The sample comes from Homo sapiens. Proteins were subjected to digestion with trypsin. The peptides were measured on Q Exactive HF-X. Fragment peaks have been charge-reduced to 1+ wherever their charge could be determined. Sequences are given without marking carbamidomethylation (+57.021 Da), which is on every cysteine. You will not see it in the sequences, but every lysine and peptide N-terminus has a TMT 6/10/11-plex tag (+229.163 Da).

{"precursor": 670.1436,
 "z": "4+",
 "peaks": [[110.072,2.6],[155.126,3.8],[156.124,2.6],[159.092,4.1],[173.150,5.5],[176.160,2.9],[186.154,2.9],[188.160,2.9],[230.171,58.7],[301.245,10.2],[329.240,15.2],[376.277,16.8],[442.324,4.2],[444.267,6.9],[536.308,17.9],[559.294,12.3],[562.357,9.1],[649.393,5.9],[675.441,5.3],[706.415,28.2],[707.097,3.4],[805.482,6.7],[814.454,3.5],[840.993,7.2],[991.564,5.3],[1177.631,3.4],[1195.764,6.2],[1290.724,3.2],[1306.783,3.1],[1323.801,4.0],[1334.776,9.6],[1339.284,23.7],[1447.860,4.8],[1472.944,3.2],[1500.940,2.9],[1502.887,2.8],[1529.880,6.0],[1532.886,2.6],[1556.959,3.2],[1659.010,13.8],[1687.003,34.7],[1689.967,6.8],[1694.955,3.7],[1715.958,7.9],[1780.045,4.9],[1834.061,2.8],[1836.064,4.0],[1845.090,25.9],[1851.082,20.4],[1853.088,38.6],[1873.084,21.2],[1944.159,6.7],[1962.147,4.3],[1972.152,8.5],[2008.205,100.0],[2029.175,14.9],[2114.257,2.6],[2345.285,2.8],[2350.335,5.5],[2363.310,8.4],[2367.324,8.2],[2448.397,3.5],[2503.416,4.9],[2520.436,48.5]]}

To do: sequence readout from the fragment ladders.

With a charge of 4+, the precursor at m/z 670.1436 amounts to 2676.545 Da as a neutral molecule.

Take water plus a proton (19.018) as the start and read the y series from the C-terminus:
y1 376.277: +357.259 = K(+229.16)
y2 536.308: +160.031 = C(+57.02)
y3 649.393: +113.085 = L/I
y4 706.415: +57.022 = G
y5 805.482: +99.067 = V
y6 991.564: +186.082 = W
y? 1177.631: +186.067 = a gap, perhaps W, or A + D, or E + G
Step from the final y ion to the whole peptide (MH+): 1499.92 = residues not identified by this step

The b ions, taken from the N-terminus, build up from a proton (1.007):
b1 329.240: +328.233 = V with the terminal +229.16
b2 444.267: +115.027 = D
b3 559.294: +115.027 = D
b? 1500.940: +941.646 = residues not identified by this step
b? 1687.003: +186.063 = a gap, perhaps W, or A + D, or E + G
b? 1873.084: +186.081 = W
b? 1972.152: +99.068 = V
b? 2029.175: +57.023 = G
Last b ion to MH+ minus water: 630.37 = residues not identified by this step

These singly charged ions give only part of the sequence: VDD{941.646}{186.063}WVGLCK. Any L could be I.

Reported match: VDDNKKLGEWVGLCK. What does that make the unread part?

941.646: NK[TMT6plex]K[TMT6plex]L, 941.643 by calculation
186.063: GE, 186.064 by calculation
Its calculated mass is 2676.544 Da, and the precursor gives 2676.545.

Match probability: 99%
Peak assignments: [(159.092, "immonium W"), (230.171, "whole tag"), (301.245, "a1"), (329.240, "b1"), (376.277, "y1"), (444.267, "b2"), (536.308, "y2"), (559.294, "b3"), (649.393, "y3"), (706.415, "y4"), (707.097, "y12^3"), (805.482, "y5"), (991.564, "y6"), (1177.631, "y8"), (1339.284, "prec^2"), (1472.944, "a7"), (1500.940, "b7"), (1659.010, "a9"), (1687.003, "b9"), (1845.090, "a10"), (1873.084, "b10"), (1944.159, "a11"), (1972.152, "b11"), (2029.175, "b12")]